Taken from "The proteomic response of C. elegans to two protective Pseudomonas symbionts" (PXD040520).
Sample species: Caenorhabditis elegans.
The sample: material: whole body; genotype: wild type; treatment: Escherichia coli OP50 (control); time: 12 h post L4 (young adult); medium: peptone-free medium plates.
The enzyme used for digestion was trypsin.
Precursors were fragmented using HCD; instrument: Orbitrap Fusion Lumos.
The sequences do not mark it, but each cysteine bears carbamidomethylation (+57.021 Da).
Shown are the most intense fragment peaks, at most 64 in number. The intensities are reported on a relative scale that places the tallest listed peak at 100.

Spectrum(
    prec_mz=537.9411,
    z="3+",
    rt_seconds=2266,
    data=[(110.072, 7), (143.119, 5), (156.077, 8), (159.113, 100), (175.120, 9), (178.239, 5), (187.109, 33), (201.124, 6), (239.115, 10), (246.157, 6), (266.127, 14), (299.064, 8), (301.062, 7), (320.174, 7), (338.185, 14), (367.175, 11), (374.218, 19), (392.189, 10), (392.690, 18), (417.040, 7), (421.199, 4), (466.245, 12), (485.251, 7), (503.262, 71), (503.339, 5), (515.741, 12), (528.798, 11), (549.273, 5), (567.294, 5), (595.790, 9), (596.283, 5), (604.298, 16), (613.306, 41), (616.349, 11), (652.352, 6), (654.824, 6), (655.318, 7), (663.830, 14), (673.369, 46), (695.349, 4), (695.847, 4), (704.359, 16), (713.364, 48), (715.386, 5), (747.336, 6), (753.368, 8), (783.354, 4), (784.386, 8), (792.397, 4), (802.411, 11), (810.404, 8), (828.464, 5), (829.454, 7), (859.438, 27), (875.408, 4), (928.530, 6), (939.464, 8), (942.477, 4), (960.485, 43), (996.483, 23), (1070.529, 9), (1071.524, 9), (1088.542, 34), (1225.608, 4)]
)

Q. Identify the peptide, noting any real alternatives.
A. SVVTHQTGEGIEQAR
Confidence: 99%

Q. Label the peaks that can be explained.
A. a2 159.113; y4 503.262; y13++ 713.364; y6 673.369; y9 960.485; y11++ 613.306; y10 1088.542; b2 187.109; y8 859.438; b10 996.483; y3 374.218; y13-H2O++ 704.359; y11-H2O++ 604.298; y12++ 663.830; HQ internal 266.127; VTH internal 338.185; VTHQ internal 466.245; y7 802.411; THQ internal 367.175; y5 616.349; TH internal 239.115; y10-NH3 1071.524; y10-H2O 1070.529; y1 175.120; b9 939.464; y12-NH3++ 655.318; Imm-H 110.072; y4-H2O 485.251; VTH-H2O internal 320.174; b6 652.352; y2 246.157; VT internal 201.124; y12-H2O++ 654.824; b8-H2O 792.397; y11 1225.608; y9-H2O 942.477

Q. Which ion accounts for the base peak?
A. At m/z 159.113 the ion is a2, which denotes the first 2 residues (SV), charge 1+, minus CO.

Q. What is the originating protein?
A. Acyl-coenzyme A oxidase acox-1.1 (acox-1.1, O62140), residues 392 to 406 (shared; other genes: 2).

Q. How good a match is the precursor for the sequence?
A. Computed m/z 537.9410, giving +0.1 ppm error.